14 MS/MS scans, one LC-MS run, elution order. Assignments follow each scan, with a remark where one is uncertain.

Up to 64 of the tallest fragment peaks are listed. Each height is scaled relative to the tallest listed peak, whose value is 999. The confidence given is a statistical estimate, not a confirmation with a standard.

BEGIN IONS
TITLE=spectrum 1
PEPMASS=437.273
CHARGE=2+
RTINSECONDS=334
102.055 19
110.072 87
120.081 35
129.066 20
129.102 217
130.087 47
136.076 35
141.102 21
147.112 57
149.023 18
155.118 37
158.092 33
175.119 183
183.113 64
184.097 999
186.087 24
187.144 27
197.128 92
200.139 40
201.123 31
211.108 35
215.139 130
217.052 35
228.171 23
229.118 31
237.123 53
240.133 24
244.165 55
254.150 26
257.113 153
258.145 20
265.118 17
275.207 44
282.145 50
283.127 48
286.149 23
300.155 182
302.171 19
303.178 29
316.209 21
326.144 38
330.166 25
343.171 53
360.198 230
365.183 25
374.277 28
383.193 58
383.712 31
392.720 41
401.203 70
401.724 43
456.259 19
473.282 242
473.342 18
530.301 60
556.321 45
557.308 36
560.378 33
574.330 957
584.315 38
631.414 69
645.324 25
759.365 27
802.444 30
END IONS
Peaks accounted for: y1 +K at 147.112, y2 +K at 275.207, y3 +V at 374.277, y4 +V at 473.342, y5 +S at 560.378, y6 +A at 631.414, y6++ at 316.209, b4 at 401.203, y1-H2O at 129.102, y1-NH3 at 130.087, b4-H2O at 383.193, a1 at 102.055, a2 at 215.139
Shortlist:
1. EIASVVKK: very likely, 90%

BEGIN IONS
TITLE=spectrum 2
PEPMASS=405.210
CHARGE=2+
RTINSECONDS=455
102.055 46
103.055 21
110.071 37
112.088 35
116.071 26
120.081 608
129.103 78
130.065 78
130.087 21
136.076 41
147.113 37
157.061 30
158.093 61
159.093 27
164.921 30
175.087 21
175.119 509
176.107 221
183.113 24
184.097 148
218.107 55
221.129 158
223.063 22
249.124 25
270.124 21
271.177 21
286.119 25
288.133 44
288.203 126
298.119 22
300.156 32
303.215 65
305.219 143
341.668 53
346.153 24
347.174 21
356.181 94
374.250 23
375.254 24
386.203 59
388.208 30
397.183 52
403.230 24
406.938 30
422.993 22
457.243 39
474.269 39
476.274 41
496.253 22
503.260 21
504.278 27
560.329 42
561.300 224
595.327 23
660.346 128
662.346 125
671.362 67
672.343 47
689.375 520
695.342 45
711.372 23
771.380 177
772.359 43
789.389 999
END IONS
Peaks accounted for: y1 +R at 175.119, y2 +I at 288.203, y4 +SE at 504.278, y5 +G at 561.300, y6 +T at 662.346, b2 +FT at 249.124, y1-NH3 at 158.093, y2-NH3 at 271.177, b3-H2O at 288.133, a2 at 221.129, imm E at 102.055, imm R-NH3 at 112.088, imm F at 120.081
Shortlist:
1. FTGSEIR: very likely, 85%

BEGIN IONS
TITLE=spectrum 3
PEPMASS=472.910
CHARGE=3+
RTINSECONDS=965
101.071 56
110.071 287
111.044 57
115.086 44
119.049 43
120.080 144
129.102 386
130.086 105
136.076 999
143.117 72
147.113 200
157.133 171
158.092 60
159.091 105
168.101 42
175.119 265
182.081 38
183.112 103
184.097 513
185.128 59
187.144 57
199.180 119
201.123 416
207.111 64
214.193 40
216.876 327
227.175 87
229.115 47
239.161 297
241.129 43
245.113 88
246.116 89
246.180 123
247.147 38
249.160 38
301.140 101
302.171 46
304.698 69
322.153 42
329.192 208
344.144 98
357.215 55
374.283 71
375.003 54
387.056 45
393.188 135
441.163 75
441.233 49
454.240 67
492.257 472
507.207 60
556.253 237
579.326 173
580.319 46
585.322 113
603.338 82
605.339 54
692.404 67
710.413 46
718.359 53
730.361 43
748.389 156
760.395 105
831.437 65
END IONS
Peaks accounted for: y1 +R at 175.119, y2 +M[Oxidation] at 322.153, y3 +A at 393.188, y4 +Y at 556.253, b3 +KID at 357.215, b4 +K[Succinyl] at 585.322, b5 +Y at 748.389, y1-NH3 at 158.092, y3-CH4SO at 329.192, y4-CH4SO at 492.257, y5-CH4SO at 605.339, a2 at 214.193, DK[Succinyl]Y internal at 507.207, imm Y at 136.076
Shortlist:
1. KIDK[Succinyl]YLYAM[Oxidation]R: near certain, 98%

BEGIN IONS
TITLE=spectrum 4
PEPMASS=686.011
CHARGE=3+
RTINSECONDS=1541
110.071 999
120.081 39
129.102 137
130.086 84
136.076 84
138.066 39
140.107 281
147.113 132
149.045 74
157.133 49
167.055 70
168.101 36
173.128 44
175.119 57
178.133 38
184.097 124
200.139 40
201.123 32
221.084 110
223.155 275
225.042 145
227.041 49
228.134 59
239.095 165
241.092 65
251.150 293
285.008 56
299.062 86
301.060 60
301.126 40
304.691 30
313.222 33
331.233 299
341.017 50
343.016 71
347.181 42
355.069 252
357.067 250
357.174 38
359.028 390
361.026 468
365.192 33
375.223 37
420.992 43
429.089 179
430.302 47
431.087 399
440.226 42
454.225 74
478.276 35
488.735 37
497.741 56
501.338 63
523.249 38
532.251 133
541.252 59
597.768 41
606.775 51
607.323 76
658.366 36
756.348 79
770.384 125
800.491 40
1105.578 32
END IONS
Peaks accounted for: y1 +K at 147.113, y2 +K[Succinyl] at 375.223, b2 +HL at 251.150, b3 +N at 365.192, b4 +L at 478.276, b5 +E at 607.323, b6 +Y at 770.384, b7++ +H at 454.225, b8++ +S at 497.741, b9++ +S at 541.252, b10++ +M at 606.775, b13++ +IAD at 756.348, y1-H2O at 129.102, y1-NH3 at 130.086, b3-H2O at 347.181, b8-H2O++ at 488.735, b9-H2O++ at 532.251, b10-H2O++ at 597.768, a2 at 223.155, NLE internal at 357.174, imm H at 110.071, imm Y at 136.076
Shortlist:
1. HLNLEYHSSMIADAVK[Succinyl]K: near certain, 99%

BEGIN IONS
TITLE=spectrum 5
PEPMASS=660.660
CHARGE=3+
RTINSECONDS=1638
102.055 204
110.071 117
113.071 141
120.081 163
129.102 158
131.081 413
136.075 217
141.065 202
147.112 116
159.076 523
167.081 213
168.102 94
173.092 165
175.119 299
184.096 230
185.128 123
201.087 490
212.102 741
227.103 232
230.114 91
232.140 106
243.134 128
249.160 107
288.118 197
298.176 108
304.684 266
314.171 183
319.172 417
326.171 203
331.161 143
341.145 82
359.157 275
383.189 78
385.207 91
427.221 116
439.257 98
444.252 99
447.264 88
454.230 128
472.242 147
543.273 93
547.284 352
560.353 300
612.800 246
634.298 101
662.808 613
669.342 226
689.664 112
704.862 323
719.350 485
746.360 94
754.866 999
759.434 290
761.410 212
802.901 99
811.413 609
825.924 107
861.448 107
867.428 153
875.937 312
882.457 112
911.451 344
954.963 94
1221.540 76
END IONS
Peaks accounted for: -
Shortlist: no peptide assigned

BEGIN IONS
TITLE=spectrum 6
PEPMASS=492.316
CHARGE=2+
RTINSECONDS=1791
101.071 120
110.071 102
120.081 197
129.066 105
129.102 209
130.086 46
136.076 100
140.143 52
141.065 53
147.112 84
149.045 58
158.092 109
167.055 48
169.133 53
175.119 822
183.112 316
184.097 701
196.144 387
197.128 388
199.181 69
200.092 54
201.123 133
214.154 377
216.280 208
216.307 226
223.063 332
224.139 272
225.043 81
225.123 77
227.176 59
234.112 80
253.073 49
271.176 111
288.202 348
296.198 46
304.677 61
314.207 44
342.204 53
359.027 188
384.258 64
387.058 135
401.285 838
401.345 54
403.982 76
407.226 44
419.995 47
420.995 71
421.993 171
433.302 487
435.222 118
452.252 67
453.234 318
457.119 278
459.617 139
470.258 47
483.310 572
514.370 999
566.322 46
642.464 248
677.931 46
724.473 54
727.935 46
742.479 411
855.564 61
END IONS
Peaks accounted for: y1 +R at 175.119, y2 +L at 288.202, y3 +L at 401.285, y4 +L at 514.370, y6 +VE at 742.479, y7 +L at 855.564, b2 +AG at 129.066, b5 +LVE at 470.258, y1-NH3 at 158.092, y2-NH3 at 271.176, y3-NH3 at 384.258, y6-H2O at 724.473, b3-H2O at 224.139, b5-H2O at 452.252, a2 at 101.071, a3 at 214.154, prec-H2O++ at 483.310, LL-CO internal at 199.181, LL internal at 227.176, LVE internal at 342.204
Shortlist:
1. AGLVELLLR: very likely, 90%

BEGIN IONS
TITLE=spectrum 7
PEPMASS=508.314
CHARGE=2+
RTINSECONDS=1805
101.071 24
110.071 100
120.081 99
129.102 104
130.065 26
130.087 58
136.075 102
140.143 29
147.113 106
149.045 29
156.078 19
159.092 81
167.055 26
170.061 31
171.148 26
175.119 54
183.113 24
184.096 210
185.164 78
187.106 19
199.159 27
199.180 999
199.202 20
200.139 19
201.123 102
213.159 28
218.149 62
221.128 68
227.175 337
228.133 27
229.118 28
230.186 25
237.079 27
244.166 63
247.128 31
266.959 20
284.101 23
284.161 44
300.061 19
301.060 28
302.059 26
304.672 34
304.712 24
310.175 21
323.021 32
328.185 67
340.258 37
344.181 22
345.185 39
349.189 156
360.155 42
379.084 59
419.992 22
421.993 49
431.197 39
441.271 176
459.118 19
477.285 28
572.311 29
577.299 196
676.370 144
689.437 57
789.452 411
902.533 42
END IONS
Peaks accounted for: y1 +K at 147.113, y2 +A at 218.149, y3 +M at 349.189, y4 +K[Succinyl] at 577.299, y5 +V at 676.370, y6 +L at 789.452, y7 +I at 902.533, b2 +LI at 227.175, b3 +L at 340.258, y1-H2O at 129.102, y1-NH3 at 130.087, y2-H2O at 200.139, y2-NH3 at 201.123, a2 at 199.180, LV-CO internal at 185.164, LV internal at 213.159, VK[Succinyl] internal at 328.185, K[Succinyl]M internal at 360.155, K[Succinyl]MA internal at 431.197, LVK[Succinyl] internal at 441.271, LVK[Succinyl]M internal at 572.311
Shortlist:
1. LILVK[Succinyl]MAK: near certain, 99%

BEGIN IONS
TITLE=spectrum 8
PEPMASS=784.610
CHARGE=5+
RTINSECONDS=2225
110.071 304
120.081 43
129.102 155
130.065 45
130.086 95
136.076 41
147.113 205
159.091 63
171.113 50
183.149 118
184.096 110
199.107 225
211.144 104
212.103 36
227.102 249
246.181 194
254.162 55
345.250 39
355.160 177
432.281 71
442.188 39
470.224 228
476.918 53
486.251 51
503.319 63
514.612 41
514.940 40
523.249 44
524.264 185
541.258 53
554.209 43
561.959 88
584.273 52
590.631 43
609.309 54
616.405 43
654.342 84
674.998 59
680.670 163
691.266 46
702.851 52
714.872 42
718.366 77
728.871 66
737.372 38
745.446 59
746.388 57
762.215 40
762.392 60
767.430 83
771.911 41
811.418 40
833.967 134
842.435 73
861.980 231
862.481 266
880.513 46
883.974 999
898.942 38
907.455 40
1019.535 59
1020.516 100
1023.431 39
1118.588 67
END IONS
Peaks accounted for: y1 +K at 147.113, y2 +V at 246.181, y3 +V at 345.250, y4 +S at 432.281, y5 +A at 503.319, y6 +I at 616.405, y7 +E at 745.446, y14++ at 883.974, y19++ at 1118.588, b2 +IP at 211.144, b6 at 654.342, b7 +L at 767.430, b8 +L at 880.513, b15++ at 842.435, b15+++ at 561.959, b19++ at 1019.535, b20+++ +D at 718.366, y1-H2O at 129.102, y1-NH3 at 130.086, a2 at 183.149, PT-CO internal at 171.113, PT internal at 199.107, NP internal at 212.103, PE internal at 227.102, PR internal at 254.162, PEQ internal at 355.160, PTGVD internal at 470.224, PEQSV internal at 541.258, imm H at 110.071, imm W at 159.091
Shortlist:
1. IPEQSVLLLHAC[Carbamidomethyl]AHNPTGVDPRPEQWK[Succinyl]EIASVVK: very likely, 90%

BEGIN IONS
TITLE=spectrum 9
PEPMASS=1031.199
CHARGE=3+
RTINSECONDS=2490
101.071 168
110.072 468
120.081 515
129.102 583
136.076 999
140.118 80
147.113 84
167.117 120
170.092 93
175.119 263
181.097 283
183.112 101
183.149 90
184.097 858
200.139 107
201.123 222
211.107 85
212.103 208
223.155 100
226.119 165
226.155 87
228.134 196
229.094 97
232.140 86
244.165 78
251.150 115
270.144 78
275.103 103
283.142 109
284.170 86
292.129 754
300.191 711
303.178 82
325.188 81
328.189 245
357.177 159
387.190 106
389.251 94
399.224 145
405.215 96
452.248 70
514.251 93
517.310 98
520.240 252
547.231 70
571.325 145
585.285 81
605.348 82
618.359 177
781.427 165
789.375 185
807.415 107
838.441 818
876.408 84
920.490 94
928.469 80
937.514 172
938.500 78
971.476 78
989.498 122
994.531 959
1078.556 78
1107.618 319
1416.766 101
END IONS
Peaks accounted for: y1 +K at 147.113, y2 +H at 284.170, y5 +LHA at 605.348, y5++ at 303.178, y7 +SD at 807.415, y8 +L at 920.490, y10 +SA at 1078.556, y14 at 1416.766, b2 +K[Succinyl]V at 328.189, b3 +A at 399.224, b4 +D at 514.251, b5 +A at 585.285, y1-H2O at 129.102, y18-NH3++ at 928.469, a1 at 201.123, a2 at 300.191, PGA internal at 226.119, VADA internal at 357.177, ALSD internal at 387.190, imm H at 110.072
Shortlist:
1. K[Succinyl]VADALANAAGHLDDLPGALSALSDLHAHK: very likely, 90%

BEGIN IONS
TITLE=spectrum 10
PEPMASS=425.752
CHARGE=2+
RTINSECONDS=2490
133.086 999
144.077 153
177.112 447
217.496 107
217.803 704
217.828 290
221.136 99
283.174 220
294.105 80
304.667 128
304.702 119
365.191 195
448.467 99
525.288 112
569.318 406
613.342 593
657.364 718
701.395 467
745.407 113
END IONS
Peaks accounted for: -
Shortlist: unknown

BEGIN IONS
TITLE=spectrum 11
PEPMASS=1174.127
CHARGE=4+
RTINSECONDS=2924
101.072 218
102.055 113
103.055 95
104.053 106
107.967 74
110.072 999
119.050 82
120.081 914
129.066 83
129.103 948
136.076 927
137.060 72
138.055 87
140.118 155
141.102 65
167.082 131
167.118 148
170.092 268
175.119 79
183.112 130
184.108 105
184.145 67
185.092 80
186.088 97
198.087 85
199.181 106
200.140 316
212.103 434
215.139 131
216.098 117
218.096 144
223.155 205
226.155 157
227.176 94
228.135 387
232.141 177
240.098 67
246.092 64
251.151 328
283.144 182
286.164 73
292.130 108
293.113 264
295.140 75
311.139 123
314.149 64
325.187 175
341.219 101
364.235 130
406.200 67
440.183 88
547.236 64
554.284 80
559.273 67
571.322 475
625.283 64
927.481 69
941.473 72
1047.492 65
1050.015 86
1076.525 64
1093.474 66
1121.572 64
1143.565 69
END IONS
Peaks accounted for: -
Shortlist: not identified

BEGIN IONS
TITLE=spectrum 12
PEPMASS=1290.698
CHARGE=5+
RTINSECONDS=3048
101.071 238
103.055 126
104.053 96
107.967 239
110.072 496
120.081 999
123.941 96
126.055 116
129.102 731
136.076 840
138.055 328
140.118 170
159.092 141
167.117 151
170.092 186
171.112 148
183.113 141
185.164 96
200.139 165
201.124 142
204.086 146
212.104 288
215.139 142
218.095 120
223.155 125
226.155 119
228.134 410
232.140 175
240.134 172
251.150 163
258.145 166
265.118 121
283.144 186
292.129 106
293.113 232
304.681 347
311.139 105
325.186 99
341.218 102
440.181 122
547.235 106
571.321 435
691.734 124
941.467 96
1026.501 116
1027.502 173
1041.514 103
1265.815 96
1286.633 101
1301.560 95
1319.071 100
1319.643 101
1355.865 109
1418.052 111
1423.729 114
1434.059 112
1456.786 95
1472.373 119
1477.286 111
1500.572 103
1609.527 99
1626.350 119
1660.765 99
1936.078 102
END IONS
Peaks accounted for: -
Shortlist: no peptide assigned

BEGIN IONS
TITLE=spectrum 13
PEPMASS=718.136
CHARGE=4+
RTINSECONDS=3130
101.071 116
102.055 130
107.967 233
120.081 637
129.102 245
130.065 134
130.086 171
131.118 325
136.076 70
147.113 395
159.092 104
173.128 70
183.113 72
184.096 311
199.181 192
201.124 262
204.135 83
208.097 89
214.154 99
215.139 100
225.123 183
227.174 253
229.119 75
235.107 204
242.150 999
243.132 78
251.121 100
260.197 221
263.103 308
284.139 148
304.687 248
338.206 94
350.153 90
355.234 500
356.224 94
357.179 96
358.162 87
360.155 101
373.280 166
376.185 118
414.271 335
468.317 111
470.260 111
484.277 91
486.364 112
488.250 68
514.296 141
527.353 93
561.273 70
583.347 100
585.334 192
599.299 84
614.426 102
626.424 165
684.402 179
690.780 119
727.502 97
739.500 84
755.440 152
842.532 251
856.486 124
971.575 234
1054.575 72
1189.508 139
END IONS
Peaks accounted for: y1 +K at 147.113, y2 +I at 260.197, y3 +L at 373.280, y4 +I at 486.364, y5 +Q at 614.426, y6 +L at 727.502, y7 +D at 842.532, y8 +E at 971.575, b2 +LQ at 242.150, b3 +L at 355.234, b4 +L at 468.317, y1-H2O at 129.102, y1-NH3 at 130.086, b2-NH3 at 225.123, b3-NH3 at 338.206, a2 at 214.154, DLQ internal at 357.179, DLE internal at 358.162, PFD internal at 360.155, DLQI internal at 470.260, QLLE internal at 484.277, PFDK internal at 488.250, imm Q at 101.071, imm E at 102.055, imm F at 120.081, imm W at 159.092
Shortlist:
1. LQLLEPFDKWDGK[Succinyl]DLEDLQILIK: likely, 75%
2. LQLLEPFDK[Succinyl]WDGKDLEDLQILIK: long shot, 25%
Too few site-determining ions to place the modification firmly.

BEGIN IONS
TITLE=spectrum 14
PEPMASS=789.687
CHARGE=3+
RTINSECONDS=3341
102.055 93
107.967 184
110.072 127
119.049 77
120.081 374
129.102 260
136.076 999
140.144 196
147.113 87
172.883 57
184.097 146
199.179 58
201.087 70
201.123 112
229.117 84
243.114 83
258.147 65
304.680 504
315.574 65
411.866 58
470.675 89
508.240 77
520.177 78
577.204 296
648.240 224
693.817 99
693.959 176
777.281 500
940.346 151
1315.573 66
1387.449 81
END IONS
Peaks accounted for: -
Shortlist: no confident match

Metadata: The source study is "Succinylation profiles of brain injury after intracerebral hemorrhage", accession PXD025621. The sample was obtained from Mus musculus. Sample conditions: strain: C57BL/6; material: brain tissue; treatment: sham (saline injection); time: 3 days after surgery; extract: succinyllysine-enriched peptides. The protease used was trypsin. Fragmentation: HCD; instrument: Q Exactive HF.